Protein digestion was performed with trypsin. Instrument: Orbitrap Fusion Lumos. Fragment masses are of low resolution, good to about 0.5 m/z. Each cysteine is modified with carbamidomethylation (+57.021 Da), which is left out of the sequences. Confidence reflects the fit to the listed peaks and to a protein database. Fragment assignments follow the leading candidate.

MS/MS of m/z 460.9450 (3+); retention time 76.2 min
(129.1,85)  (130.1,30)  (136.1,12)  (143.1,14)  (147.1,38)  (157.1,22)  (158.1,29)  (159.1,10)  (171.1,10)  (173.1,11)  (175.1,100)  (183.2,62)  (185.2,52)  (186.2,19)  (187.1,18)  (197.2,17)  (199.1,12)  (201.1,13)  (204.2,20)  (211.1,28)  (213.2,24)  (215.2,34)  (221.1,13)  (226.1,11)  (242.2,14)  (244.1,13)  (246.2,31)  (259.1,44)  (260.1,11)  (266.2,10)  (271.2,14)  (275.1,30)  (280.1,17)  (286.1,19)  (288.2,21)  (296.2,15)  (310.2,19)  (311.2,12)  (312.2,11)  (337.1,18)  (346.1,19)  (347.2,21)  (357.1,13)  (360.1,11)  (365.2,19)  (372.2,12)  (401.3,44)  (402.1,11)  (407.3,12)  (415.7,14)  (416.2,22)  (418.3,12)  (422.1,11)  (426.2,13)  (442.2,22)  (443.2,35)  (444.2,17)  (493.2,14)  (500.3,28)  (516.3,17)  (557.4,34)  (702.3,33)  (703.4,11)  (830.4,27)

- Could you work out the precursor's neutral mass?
  It is 1379.813 Da, since (m/z − 1.00728) × 3 gives that value.

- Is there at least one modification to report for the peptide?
  No, there is none to report.

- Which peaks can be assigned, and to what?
  y1 = 147.1, y2 = 204.2, y3 = 275.1, y4 = 346.1, y6 = 516.3, y8 = 702.3, y9 = 830.4, y9(2+) = 416.2, b3 = 226.1, b2 or y1-H2O = 129.1, y5-NH3 or y14(3+) = 442.2, y8 M+1 = 703.4

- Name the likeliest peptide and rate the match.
  GAPIVIKADGLAAGK
Probability: 0.99

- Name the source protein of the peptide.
  Phosphoribosylamine--glycine ligase (purD, Q8X612), residues 139 to 153.

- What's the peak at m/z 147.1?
  m/z 147.1 is labelled y1, which refers to the last residue (K), charge 1+.

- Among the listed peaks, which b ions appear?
  b3.

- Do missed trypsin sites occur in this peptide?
  Missed cleavages: 1; C-terminal to K7.